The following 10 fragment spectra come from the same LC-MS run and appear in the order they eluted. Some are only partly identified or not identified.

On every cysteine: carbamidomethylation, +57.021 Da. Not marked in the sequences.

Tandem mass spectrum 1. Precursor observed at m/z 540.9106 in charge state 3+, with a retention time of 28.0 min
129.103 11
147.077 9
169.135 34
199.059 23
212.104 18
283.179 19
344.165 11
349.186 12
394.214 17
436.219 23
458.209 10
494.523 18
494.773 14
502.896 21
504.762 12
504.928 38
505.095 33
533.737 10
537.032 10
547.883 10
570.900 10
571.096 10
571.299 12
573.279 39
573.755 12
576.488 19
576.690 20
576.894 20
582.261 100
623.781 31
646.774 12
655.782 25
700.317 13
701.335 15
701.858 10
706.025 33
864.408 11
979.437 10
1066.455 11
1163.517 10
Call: GGPVM[+15.9949]PSDYQHSSSR 0.99
Mods: oxidation on M5
Backbone bonds with an ion: 11 of 14
Source protein: Cyclin-dependent kinase 19 (CDK19, Q9BWU1)
Protein positions: 450-464
Species: Homo sapiens
Assigned peaks:
129.103 11 n/a
147.077 9 n/a
169.135 34 n/a
199.059 23 n/a
212.104 18 b3
283.179 19 n/a
344.165 11 int PVM[+15.9949]
349.186 12 y3
394.214 17 b5-CH4SO
436.219 23 y4
458.209 10 b5
494.523 18 n/a
494.773 14 n/a
502.896 21 y13^3
504.762 12 n/a
504.928 38 n/a
505.095 33 n/a
533.737 10 y9^2
537.032 10 n/a
547.883 10 n/a
570.900 10 n/a
571.096 10 n/a
571.299 12 n/a
573.279 39 y5
573.755 12 y10-NH3^2
576.488 19 n/a
576.690 20 n/a
576.894 20 n/a
582.261 100 y10^2
623.781 31 y11-CH4SO^2
646.774 12 y11-H2O^2
655.782 25 y11^2
700.317 13 n/a
701.335 15 y6
701.858 10 n/a
706.025 33 n/a
864.408 11 y7
979.437 10 y8
1066.455 11 y9
1163.517 10 y10

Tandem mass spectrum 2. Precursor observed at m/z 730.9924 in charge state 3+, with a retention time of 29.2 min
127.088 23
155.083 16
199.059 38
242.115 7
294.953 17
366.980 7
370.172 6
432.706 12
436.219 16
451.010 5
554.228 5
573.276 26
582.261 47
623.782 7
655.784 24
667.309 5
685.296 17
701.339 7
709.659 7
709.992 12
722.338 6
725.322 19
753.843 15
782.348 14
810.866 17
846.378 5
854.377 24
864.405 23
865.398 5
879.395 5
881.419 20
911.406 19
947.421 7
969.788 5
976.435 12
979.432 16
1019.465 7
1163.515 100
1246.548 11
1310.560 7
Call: GPSGANSGGPVM[+15.9949]PSDYQHSSSR 0.99
Mods: oxidation on M12
Backbone bonds with an ion: 14 of 21
Source protein: Cyclin-dependent kinase 19 (CDK19, Q9BWU1)
Protein positions: 443-464
Species: Homo sapiens
Assigned peaks:
127.088 23 a2
155.083 16 b2
199.059 38 n/a
242.115 7 b3
294.953 17 n/a
366.980 7 n/a
370.172 6 b5
432.706 12 y7^2
436.219 16 y4
451.010 5 n/a
554.228 5 b7-NH3
573.276 26 y5
582.261 47 y10^2
623.782 7 y11-CH4SO^2
655.784 24 y11^2
667.309 5 n/a
685.296 17 b9
701.339 7 y6
709.659 7 parent-CH4SO^3
709.992 12 parent-CH4SO^3 M+1
722.338 6 n/a
725.322 19 parent-NH3^3
753.843 15 y13^2
782.348 14 b10
810.866 17 y15^2
846.378 5 n/a
854.377 24 y16^2
864.405 23 y7
865.398 5 n/a
879.395 5 n/a
881.419 20 b11
911.406 19 y17^2
947.421 7 n/a
969.788 5 n/a
976.435 12 n/a
979.432 16 y8
1019.465 7 n/a
1163.515 100 y10
1246.548 11 y11-CH4SO
1310.560 7 y11

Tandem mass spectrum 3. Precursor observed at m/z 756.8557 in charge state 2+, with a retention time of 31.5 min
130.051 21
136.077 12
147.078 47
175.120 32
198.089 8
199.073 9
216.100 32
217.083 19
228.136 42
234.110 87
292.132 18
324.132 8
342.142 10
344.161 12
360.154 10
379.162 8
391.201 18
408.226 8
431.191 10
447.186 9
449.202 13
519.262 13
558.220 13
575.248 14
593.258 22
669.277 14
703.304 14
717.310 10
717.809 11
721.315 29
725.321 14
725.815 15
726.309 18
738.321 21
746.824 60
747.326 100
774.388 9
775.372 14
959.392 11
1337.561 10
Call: LNYQSSVQGSSQSQ 0.99
Mods: none
Backbone bonds with an ion: 8 of 13
Source protein: Cyclin-dependent kinase 19 (CDK19, Q9BWU1)
Protein positions: 465-478
Species: Homo sapiens
Assigned peaks:
130.051 21 y1-NH3
136.077 12 imm. Y
147.078 47 y1
175.120 32 n/a
198.089 8 n/a
199.073 9 n/a
216.100 32 y2-H2O
217.083 19 y2-NH3
228.136 42 b2
234.110 87 y2
292.132 18 int YQ
324.132 8 n/a
342.142 10 n/a
344.161 12 y3-H2O
360.154 10 int QGSS
379.162 8 int YQS
391.201 18 b3
408.226 8 n/a
431.191 10 y4-H2O
447.186 9 n/a
449.202 13 y4
519.262 13 b4
558.220 13 n/a
575.248 14 y6-H2O
593.258 22 y6
669.277 14 n/a
703.304 14 y7-H2O
717.310 10 n/a
717.809 11 n/a
721.315 29 y7
725.321 14 n/a
725.815 15 n/a
726.309 18 n/a
738.321 21 n/a
746.824 60 n/a
747.326 100 n/a
774.388 9 b7-H2O
775.372 14 b7-NH3
959.392 11 n/a
1337.561 10 n/a

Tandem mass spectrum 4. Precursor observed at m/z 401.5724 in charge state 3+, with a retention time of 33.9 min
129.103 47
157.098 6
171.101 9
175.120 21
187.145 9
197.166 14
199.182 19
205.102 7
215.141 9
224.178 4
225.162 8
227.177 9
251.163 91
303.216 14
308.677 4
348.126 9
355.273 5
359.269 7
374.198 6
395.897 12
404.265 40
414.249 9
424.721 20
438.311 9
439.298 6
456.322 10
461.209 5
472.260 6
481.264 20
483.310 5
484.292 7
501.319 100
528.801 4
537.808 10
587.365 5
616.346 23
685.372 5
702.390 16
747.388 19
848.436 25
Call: KLLTMDPTKR 0.99
Mods: none
Backbone bonds with an ion: 9 of 9
Source protein: Cyclin-dependent kinase 19 (CDK19, Q9BWU1)
Protein positions: 314-323
Species: Homo sapiens
Assigned peaks:
129.103 47 n/a
157.098 6 n/a
171.101 9 n/a
175.120 21 y1
187.145 9 int LT-CO
197.166 14 n/a
199.182 19 int LL-CO
205.102 7 n/a
215.141 9 int LT
224.178 4 b2-H2O
225.162 8 b2-NH3
227.177 9 int LL
251.163 91 y4^2
303.216 14 y2
308.677 4 y5^2
348.126 9 int TMD
355.273 5 b3
359.269 7 n/a
374.198 6 y6^2
395.897 12 parent-NH3^3
404.265 40 y3
414.249 9 n/a
424.721 20 y7^2
438.311 9 b4-H2O
439.298 6 b4-NH3
456.322 10 b4
461.209 5 int LTMD
472.260 6 y8-H2O^2
481.264 20 y8^2
483.310 5 y4-H2O
484.292 7 y4-NH3
501.319 100 y4
528.801 4 y9-H2O^2
537.808 10 y9^2
587.365 5 b5
616.346 23 y5
685.372 5 n/a
702.390 16 b6
747.388 19 y6
848.436 25 y7

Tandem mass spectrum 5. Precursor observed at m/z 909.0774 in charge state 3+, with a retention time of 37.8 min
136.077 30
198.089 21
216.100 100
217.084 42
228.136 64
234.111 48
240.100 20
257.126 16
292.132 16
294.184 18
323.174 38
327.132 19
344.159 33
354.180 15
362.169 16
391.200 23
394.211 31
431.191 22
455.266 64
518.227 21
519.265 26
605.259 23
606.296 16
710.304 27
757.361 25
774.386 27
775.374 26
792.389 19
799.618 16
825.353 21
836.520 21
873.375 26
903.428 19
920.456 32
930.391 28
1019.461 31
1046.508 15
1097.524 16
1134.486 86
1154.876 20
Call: LNYQSSVQGSSQSQSTLGYSSSSQQS 0.90
Mods: none
Backbone bonds with an ion: 11 of 25
Source protein: Cyclin-dependent kinase 19 (CDK19, Q9BWU1)
Protein positions: 465-490
Species: Homo sapiens
Assigned peaks:
136.077 30 imm. Y
198.089 21 n/a
216.100 100 y2-H2O
217.084 42 y2-NH3
228.136 64 b2
234.111 48 y2
240.100 20 n/a
257.126 16 int QQ
292.132 16 int YQ
294.184 18 n/a
323.174 38 n/a
327.132 19 n/a
344.159 33 y3-H2O
354.180 15 n/a
362.169 16 y3
391.200 23 b3
394.211 31 n/a
431.191 22 y4-H2O
455.266 64 n/a
518.227 21 y5-H2O
519.265 26 b4
605.259 23 y6-H2O
606.296 16 b5
710.304 27 y7
757.361 25 n/a
774.386 27 b7-H2O
775.374 26 b7-NH3
792.389 19 b7
799.618 16 n/a
825.353 21 n/a
836.520 21 n/a
873.375 26 y8
903.428 19 b8-NH3
920.456 32 b8
930.391 28 y9
1019.461 31 n/a
1046.508 15 b10-H2O
1097.524 16 n/a
1134.486 86 n/a
1154.876 20 n/a

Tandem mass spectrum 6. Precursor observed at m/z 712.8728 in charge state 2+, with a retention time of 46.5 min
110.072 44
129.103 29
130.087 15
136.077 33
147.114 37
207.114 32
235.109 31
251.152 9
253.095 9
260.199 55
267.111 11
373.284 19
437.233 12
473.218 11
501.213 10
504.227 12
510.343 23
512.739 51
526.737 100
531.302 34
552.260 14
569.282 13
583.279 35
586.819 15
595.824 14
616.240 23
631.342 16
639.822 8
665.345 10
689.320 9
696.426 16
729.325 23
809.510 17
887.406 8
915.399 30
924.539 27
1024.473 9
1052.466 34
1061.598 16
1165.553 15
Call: YAEHDLWHIIK 0.99
Mods: none
Backbone bonds with an ion: 10 of 10
Assigned peaks:
110.072 44 imm. H
129.103 29 y1-H2O
130.087 15 y1-NH3
136.077 33 imm. Y
147.114 37 y1
207.114 32 a2
235.109 31 b2
251.152 9 int HI
253.095 9 int HD
260.199 55 y2
267.111 11 int EH
373.284 19 y3
437.233 12 int LWH
473.218 11 a4
501.213 10 b4
504.227 12 n/a
510.343 23 y4
512.739 51 n/a
526.737 100 b8^2
531.302 34 y8^2
552.260 14 int HDLW
569.282 13 n/a
583.279 35 b9^2
586.819 15 y9-H2O^2
595.824 14 y9^2
616.240 23 b5
631.342 16 y10^2
639.822 8 b10^2
665.345 10 n/a
689.320 9 n/a
696.426 16 y5
729.325 23 b6
809.510 17 y6
887.406 8 a7
915.399 30 b7
924.539 27 y7
1024.473 9 a8
1052.466 34 b8
1061.598 16 y8
1165.553 15 b9

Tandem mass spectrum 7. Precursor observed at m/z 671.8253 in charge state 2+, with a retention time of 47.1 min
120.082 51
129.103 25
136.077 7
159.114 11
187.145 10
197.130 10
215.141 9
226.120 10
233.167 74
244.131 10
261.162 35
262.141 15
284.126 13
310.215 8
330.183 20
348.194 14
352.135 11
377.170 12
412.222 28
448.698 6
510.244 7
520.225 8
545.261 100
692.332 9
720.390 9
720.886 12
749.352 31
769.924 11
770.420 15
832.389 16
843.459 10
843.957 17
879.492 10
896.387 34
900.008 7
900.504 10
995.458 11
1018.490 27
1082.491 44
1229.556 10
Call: IFSVM[+15.9949]GFPADKD 0.99
Mods: oxidation on M5
Backbone bonds with an ion: 9 of 11
Source protein: Cyclin-dependent kinase 19 (CDK19, Q9BWU1)
Protein positions: 255-266
Species: Homo sapiens
Assigned peaks:
120.082 51 imm. F
129.103 25 n/a
136.077 7 n/a
159.114 11 n/a
187.145 10 n/a
197.130 10 n/a
215.141 9 n/a
226.120 10 n/a
233.167 74 a2
244.131 10 y2-H2O
261.162 35 b2
262.141 15 y2
284.126 13 int PAD
310.215 8 n/a
330.183 20 b3-H2O
348.194 14 b3
352.135 11 int M[+15.9949]GF
377.170 12 y3
412.222 28 int PADK
448.698 6 y8^2
510.244 7 n/a
520.225 8 n/a
545.261 100 y5
692.332 9 y6
720.390 9 n/a
720.886 12 n/a
749.352 31 y7
769.924 11 n/a
770.420 15 n/a
832.389 16 y8-CH4SO
843.459 10 n/a
843.957 17 n/a
879.492 10 n/a
896.387 34 y8
900.008 7 n/a
900.504 10 n/a
995.458 11 y9
1018.490 27 y10-CH4SO
1082.491 44 y10
1229.556 10 y11

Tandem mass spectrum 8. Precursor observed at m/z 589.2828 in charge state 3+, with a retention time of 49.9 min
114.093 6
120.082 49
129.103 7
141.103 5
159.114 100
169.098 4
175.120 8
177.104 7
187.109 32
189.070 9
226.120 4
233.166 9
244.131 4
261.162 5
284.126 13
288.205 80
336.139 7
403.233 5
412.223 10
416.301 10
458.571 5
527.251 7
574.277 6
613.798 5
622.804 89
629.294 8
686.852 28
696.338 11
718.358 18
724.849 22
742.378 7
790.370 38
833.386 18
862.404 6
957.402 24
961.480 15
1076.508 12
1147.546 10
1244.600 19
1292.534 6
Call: SVMGFPADKDWEDIR 0.99
Mods: none
Backbone bonds with an ion: 12 of 14
Source protein: Cyclin-dependent kinase 19 (CDK19, Q9BWU1)
Protein positions: 257-271
Species: Homo sapiens
Assigned peaks:
114.093 6 n/a
120.082 49 imm. F
129.103 7 n/a
141.103 5 n/a
159.114 100 a2
169.098 4 b2-H2O
175.120 8 y1
177.104 7 n/a
187.109 32 b2
189.070 9 int MG
226.120 4 n/a
233.166 9 n/a
244.131 4 int DK
261.162 5 n/a
284.126 13 int PAD
288.205 80 y2
336.139 7 int MGF
403.233 5 y3
412.223 10 int PADK
416.301 10 n/a
458.571 5 n/a
527.251 7 y13^3
574.277 6 y9^2
613.798 5 y10-H2O^2
622.804 89 y10^2
629.294 8 n/a
686.852 28 n/a
696.338 11 y11^2
718.358 18 y5
724.849 22 y12^2
742.378 7 n/a
790.370 38 y13^2
833.386 18 y6
862.404 6 n/a
957.402 24 n/a
961.480 15 y7
1076.508 12 y8
1147.546 10 y9
1244.600 19 y10
1292.534 6 n/a

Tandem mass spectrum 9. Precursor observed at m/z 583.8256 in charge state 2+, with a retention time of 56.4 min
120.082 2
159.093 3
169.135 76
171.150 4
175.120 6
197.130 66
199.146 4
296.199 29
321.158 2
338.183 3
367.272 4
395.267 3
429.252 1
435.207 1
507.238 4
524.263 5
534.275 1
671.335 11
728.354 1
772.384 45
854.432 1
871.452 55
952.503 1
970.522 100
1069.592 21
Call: PVVVTFWYR 0.99
Mods: none
Backbone bonds with an ion: 8 of 8
Assigned peaks:
120.082 2 imm. F
159.093 3 imm. W
169.135 76 a2
171.150 4 int VV-CO
175.120 6 y1
197.130 66 b2
199.146 4 int VV
296.199 29 b3
321.158 2 y2-NH3
338.183 3 y2
367.272 4 a4
395.267 3 b4
429.252 1 n/a
435.207 1 int TFW
507.238 4 y3-NH3
524.263 5 y3
534.275 1 int VTFW
671.335 11 y4
728.354 1 n/a
772.384 45 y5
854.432 1 y6-NH3
871.452 55 y6
952.503 1 y7-H2O
970.522 100 y7
1069.592 21 y8

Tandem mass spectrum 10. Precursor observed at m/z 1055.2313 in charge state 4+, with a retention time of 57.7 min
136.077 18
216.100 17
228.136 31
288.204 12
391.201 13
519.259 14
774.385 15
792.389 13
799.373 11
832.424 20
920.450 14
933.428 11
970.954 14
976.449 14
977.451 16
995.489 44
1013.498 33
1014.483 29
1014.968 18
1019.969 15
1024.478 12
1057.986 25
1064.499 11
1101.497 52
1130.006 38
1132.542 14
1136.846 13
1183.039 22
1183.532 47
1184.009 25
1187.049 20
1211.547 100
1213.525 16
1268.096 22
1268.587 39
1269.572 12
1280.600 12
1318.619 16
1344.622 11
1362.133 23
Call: LNYQSSVQGSSQ[+0.9840]SQSTLGYSSSSQQSSQYHPSHQAHRY 0.45; else LNYQSSVQGSSQSQ[+0.9840]STLGYSSSSQQSSQYHPSHQAHRY 0.30; else LNYQSSVQGSSQSQSTLGYSSSSQQSSQYHPSHQAHRY selected as M+1 0.15; else LNYQSSVQ[+0.9840]GSSQSQSTLGYSSSSQQSSQYHPSHQAHRY 0.05
Source protein: Cyclin-dependent kinase 19 (CDK19, Q9BWU1)
Protein positions: 465-502
Species: Homo sapiens
Assigned peaks, taking the likeliest candidate:
136.077 18 imm. Y
216.100 17 int QS
228.136 31 b2
288.204 12 n/a
391.201 13 b3
519.259 14 b4
774.385 15 b7-H2O
792.389 13 b7
799.373 11 y13^2
832.424 20 n/a
920.450 14 b8
933.428 11 n/a
970.954 14 y16^2
976.449 14 n/a
977.451 16 b9
995.489 44 y8
1013.498 33 n/a
1014.483 29 y17^2
1014.968 18 n/a
1019.969 15 n/a
1024.478 12 n/a
1057.986 25 y18^2
1064.499 11 b10
1101.497 52 y19^2
1130.006 38 n/a
1132.542 14 y9
1136.846 13 n/a
1183.039 22 y20^2
1183.532 47 y20^2 M+1
1184.009 25 n/a
1187.049 20 n/a
1211.547 100 y21^2
1213.525 16 n/a
1268.096 22 y22^2
1268.587 39 y22^2 M+1
1269.572 12 n/a
1280.600 12 b12
1318.619 16 y23^2
1344.622 11 n/a
1362.133 23 y24^2

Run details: Sample source (organism): Homo sapiens. Fragmented by HCD.